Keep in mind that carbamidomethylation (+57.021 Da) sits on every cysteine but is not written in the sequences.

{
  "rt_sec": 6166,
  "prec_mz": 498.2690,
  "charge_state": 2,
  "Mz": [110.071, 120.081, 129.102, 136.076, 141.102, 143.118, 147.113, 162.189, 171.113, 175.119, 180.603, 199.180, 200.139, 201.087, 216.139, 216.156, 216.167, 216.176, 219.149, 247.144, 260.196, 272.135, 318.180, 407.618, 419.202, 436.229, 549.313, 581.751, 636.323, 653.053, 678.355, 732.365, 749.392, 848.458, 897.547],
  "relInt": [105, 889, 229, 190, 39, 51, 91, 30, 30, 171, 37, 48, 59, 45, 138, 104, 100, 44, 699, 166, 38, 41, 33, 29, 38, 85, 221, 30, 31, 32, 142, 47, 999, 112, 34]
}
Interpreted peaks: 175.119 = y1 | 436.229 = y3 | 549.313 = y4 | 678.355 = y5 | 749.392 = y6 | 848.458 = y7 | 247.144 = b2 | 318.180 = b3 | 272.135 = y2-NH3 | 419.202 = y3-NH3 | 732.365 = y6-NH3 | 219.149 = a2 | 143.118 = internal-VA-CO | 171.113 = internal-VA | 201.087 = internal-AE | 120.081 = Imm-F
Candidate sequences:
* FVAEIFNR	0.99
PTMs: none
Theoretical neutral mass: 994.5236 Da
Precursor error: -0.2 ppm
Share of listed intensity explained: 73%
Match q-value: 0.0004
From protein: Flagellar motor switch protein FliG (fliG, B9LA39)
Neutral mass: 994.523 Da
Order taken from the database: F6-N7

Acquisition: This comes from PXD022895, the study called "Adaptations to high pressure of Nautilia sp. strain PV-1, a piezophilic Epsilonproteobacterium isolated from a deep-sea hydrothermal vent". This sample is of Nautilia sp. PV-1 origin. Sample conditions: strain: PV-1; material: cells; genome: NZ_CP026530. Peptides were produced with trypsin as the protease. The instrument was Q Exactive HF.